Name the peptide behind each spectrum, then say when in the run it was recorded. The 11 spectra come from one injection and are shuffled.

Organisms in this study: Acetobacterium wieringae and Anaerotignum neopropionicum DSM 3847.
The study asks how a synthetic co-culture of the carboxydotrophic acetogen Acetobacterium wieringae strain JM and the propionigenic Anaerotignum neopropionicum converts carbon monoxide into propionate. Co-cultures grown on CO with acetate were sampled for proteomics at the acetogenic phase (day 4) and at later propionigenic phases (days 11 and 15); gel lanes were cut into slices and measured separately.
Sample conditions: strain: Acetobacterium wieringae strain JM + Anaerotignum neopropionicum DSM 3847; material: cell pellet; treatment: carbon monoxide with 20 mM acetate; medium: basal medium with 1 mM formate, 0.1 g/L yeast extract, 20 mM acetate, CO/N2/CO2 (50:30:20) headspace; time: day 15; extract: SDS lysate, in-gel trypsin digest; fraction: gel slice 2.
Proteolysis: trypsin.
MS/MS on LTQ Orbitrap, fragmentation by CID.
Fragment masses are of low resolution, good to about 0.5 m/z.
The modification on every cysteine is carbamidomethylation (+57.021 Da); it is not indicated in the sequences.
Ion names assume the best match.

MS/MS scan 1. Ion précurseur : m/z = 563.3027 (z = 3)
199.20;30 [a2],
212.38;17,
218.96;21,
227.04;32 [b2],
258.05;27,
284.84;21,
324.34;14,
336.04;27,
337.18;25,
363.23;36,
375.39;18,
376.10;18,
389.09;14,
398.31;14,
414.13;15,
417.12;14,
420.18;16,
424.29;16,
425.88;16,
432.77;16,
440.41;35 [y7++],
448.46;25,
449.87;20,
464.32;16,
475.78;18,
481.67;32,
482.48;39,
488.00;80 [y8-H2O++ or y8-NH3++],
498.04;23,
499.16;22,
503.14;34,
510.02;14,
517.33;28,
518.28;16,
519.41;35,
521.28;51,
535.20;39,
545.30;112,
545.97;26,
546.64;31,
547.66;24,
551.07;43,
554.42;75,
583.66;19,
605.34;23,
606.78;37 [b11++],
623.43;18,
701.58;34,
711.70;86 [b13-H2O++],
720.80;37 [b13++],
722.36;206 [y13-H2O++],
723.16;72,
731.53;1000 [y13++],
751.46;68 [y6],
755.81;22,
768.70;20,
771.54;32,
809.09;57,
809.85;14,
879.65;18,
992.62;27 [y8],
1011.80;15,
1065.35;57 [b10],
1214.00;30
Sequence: LLPGDEALQQFLDTK, 99%
Elution time: 48.4 minutes

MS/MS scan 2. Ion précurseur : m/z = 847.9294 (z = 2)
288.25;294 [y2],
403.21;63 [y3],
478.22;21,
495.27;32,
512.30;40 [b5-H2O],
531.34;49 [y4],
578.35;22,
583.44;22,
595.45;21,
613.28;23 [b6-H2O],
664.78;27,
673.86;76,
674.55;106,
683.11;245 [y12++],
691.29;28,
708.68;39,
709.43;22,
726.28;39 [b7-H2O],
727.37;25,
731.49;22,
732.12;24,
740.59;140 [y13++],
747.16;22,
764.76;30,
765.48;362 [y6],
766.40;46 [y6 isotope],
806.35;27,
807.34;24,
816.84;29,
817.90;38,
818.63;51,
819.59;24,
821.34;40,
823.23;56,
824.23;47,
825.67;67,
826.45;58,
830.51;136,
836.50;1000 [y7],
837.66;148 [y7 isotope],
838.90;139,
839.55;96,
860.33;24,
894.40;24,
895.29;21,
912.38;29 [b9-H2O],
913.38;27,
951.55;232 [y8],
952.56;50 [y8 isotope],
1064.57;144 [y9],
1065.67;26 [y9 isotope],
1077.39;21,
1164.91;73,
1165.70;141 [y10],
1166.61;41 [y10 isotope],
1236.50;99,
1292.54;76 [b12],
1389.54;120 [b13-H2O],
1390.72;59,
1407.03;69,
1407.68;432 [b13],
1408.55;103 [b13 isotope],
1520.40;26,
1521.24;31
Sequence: TNDQATLDAPHKDLR, 99%
Elution time: 15.3 minutes

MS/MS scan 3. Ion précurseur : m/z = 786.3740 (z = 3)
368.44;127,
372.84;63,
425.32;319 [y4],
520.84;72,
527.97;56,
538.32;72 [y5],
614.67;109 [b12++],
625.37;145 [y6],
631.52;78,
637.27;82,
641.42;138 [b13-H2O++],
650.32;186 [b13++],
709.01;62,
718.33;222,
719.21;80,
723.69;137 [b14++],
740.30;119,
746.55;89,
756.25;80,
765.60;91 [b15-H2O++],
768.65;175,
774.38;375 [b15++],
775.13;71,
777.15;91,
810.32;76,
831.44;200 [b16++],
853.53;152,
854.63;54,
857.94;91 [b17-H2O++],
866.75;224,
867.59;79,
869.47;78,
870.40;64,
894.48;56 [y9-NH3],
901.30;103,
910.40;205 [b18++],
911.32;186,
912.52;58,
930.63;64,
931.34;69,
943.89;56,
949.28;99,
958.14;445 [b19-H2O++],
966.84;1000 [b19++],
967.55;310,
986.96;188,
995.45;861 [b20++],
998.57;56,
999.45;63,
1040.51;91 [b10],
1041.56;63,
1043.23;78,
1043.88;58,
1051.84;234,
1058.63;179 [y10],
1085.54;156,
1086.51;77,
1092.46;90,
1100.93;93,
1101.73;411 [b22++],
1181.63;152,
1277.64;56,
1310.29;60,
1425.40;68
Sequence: EDMHNASALAGMAFTNASLGLVH, 99%
Elution time: 45.3 minutes

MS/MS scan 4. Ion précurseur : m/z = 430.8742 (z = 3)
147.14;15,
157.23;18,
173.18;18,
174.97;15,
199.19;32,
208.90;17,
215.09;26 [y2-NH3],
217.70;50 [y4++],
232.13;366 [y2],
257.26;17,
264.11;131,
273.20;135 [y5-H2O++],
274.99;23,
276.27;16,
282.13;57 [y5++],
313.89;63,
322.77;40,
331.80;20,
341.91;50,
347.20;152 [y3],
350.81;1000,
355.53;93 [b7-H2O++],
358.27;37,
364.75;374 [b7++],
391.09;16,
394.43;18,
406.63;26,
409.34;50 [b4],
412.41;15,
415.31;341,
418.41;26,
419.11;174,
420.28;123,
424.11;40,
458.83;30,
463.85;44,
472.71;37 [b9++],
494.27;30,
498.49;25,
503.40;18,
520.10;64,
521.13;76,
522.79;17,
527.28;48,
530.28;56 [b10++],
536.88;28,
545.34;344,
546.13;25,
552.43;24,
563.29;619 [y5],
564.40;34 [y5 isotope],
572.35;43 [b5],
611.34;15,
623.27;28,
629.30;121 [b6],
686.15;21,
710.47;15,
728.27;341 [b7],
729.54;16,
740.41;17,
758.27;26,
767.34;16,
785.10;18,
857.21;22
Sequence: SIHAYGVESDGR, 99%
Elution time: 16.5 minutes

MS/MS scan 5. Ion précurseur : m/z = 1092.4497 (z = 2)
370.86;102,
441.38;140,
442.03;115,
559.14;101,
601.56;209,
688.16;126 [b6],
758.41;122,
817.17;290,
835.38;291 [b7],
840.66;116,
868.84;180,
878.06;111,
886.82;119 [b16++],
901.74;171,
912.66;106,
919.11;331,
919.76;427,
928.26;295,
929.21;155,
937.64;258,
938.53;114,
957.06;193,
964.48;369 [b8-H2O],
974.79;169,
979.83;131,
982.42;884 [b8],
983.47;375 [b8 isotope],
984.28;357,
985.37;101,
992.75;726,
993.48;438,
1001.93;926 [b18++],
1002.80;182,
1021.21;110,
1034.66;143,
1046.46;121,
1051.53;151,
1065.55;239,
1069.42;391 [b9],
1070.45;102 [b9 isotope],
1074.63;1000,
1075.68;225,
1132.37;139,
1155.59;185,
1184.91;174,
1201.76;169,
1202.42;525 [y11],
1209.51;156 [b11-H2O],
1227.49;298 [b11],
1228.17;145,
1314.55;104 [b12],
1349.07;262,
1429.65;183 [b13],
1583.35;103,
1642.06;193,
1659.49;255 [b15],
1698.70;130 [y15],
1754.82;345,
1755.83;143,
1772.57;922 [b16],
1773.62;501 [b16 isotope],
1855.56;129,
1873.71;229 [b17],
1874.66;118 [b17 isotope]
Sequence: ERAEDSFFSGTSDDDITEY, 99%
Elution time: 36.9 minutes

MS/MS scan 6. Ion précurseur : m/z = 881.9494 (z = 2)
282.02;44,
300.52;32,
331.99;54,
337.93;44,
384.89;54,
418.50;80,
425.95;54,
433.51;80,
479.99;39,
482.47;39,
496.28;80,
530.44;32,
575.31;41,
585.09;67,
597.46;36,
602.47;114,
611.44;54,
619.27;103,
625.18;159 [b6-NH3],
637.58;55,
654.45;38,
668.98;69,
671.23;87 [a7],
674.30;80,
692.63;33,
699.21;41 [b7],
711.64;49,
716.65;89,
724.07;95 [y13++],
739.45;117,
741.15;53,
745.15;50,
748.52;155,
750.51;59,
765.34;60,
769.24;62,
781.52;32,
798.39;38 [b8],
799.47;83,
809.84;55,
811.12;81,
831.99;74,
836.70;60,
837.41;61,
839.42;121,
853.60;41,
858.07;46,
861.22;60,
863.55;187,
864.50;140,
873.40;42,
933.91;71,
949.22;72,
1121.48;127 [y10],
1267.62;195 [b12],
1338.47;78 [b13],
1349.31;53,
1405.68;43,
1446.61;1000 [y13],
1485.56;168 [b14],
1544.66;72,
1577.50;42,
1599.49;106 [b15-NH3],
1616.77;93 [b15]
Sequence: NAMPVEGVEQLVAFMK, 99%
Elution time: 53.3 minutes

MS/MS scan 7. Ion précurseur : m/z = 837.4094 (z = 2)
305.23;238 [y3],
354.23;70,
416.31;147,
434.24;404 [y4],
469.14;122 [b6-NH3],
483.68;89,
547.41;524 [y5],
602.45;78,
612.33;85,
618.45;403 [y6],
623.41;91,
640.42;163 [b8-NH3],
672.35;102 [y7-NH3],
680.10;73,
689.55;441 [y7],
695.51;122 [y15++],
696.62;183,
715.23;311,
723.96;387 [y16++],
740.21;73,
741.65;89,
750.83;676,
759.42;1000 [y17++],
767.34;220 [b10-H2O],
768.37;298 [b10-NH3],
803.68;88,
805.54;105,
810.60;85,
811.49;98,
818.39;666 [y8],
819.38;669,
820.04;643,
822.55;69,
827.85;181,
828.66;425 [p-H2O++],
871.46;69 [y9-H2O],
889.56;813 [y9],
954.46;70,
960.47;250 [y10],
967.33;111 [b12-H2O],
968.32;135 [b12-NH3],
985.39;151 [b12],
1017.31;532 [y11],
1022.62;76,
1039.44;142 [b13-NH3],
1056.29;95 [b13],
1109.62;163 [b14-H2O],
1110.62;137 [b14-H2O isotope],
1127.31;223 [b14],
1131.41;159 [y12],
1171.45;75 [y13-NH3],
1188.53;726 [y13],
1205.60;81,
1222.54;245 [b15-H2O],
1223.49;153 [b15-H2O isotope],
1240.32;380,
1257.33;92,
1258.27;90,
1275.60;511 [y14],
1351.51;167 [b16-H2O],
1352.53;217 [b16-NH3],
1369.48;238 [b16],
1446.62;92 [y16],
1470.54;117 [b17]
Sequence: GVAGNSGNGAAEAALETGK, 99%
Elution time: 20.2 minutes

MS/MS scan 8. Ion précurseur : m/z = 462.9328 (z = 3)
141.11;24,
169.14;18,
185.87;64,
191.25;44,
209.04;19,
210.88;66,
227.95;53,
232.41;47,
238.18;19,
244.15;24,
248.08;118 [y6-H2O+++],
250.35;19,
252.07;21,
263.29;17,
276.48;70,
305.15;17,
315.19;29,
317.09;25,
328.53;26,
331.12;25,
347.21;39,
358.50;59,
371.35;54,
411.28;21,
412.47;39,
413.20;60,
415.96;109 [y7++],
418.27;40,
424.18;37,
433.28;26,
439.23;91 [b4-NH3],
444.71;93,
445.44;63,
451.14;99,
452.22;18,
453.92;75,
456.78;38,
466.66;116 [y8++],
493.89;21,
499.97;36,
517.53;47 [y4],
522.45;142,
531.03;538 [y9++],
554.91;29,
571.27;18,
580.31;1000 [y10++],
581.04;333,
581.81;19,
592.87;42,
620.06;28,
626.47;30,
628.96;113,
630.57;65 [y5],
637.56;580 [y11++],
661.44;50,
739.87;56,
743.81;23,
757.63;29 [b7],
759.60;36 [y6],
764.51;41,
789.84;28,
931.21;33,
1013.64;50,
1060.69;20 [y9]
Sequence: LNVETAEIIKEK, 99%
Elution time: 24.8 minutes

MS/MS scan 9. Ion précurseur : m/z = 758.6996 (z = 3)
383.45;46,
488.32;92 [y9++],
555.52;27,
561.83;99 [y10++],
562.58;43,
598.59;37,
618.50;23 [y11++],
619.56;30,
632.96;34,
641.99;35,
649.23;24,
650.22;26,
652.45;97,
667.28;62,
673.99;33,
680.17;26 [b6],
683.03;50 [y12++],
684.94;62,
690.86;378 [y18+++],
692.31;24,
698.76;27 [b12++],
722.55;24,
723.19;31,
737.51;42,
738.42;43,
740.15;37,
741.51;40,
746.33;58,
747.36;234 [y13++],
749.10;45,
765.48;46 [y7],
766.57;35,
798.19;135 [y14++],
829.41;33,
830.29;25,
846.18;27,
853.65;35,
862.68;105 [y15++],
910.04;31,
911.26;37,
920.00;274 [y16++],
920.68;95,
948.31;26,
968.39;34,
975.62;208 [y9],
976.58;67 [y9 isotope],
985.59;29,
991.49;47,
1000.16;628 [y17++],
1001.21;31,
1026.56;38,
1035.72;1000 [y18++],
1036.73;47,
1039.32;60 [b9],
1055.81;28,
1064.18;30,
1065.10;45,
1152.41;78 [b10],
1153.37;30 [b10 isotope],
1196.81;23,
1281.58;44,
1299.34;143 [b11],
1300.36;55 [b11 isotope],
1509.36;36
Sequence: GFACDETEELM[+15.9949]PLPISLAHK, 99%
Elution time: 37.6 minutes

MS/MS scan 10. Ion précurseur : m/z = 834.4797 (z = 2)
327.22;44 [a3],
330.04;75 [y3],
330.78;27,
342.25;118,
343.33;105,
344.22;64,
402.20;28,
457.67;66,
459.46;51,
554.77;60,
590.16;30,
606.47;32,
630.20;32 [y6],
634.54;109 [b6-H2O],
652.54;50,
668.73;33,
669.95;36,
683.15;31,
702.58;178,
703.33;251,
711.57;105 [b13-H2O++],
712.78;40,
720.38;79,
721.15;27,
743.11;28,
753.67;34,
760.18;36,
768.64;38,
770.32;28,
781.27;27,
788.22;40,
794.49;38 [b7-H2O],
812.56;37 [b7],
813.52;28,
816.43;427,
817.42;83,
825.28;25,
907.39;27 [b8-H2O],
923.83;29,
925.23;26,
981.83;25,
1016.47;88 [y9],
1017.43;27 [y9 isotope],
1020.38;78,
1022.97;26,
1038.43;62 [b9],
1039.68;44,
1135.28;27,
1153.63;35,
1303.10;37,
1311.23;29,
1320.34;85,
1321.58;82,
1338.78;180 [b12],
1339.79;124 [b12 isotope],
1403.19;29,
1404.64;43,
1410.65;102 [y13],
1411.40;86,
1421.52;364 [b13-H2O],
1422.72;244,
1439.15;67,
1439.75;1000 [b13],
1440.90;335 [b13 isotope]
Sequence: EKPALICLINSVTPL, 99%
Elution time: 54.3 minutes

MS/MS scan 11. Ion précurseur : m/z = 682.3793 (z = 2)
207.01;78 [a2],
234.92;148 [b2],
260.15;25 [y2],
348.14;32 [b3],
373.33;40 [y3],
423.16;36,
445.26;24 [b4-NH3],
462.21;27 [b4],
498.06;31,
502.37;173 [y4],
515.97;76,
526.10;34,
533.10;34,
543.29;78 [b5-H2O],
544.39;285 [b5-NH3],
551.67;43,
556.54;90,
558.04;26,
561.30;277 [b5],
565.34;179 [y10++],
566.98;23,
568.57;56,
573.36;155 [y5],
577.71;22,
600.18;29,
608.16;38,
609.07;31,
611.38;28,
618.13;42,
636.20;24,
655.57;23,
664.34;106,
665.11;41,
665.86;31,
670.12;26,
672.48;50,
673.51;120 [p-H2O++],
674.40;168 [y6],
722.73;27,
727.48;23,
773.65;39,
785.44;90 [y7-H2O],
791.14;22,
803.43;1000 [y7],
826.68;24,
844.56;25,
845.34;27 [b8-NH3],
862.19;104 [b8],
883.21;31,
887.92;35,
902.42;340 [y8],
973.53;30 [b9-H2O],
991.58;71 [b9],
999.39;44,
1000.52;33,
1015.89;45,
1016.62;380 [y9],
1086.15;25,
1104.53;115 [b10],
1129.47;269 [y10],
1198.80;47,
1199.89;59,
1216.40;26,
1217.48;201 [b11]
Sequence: SFLNVETAEIIK, 99%
Elution time: 39.7 minutes